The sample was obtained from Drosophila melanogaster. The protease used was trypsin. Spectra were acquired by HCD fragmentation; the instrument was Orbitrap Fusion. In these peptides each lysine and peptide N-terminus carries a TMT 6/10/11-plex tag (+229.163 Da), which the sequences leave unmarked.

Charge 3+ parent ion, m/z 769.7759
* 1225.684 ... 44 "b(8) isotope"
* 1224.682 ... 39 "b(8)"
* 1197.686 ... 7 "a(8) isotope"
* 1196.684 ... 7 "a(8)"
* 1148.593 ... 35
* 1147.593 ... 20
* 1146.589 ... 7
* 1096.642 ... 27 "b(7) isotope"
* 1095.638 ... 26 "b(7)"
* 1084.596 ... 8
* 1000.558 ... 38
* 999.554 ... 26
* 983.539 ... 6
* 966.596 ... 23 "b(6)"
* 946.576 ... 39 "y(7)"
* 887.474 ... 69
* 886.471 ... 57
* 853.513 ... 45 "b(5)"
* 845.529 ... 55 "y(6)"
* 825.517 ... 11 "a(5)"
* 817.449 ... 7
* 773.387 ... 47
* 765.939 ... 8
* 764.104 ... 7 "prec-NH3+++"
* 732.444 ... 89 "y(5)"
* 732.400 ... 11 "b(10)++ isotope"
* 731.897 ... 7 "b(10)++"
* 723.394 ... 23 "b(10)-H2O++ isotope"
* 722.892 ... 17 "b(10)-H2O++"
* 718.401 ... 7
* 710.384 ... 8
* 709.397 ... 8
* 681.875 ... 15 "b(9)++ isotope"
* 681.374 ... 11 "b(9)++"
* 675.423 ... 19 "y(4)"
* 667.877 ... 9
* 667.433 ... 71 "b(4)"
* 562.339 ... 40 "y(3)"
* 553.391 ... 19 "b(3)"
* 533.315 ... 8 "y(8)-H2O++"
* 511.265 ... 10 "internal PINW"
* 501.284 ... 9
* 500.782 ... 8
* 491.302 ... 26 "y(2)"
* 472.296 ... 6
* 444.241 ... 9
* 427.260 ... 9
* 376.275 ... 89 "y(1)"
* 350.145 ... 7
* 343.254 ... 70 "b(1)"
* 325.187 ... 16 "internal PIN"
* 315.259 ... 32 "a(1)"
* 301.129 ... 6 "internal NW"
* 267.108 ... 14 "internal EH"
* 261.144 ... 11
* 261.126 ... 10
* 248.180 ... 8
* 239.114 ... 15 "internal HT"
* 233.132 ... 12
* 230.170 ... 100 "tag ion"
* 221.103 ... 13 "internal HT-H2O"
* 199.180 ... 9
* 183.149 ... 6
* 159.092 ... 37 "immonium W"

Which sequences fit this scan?
LPINWLEEHTIGLADK (secure, 99%)

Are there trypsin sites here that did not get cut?
No site was missed.

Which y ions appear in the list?
y1, y2, y3, y4, y5, y6 and y7.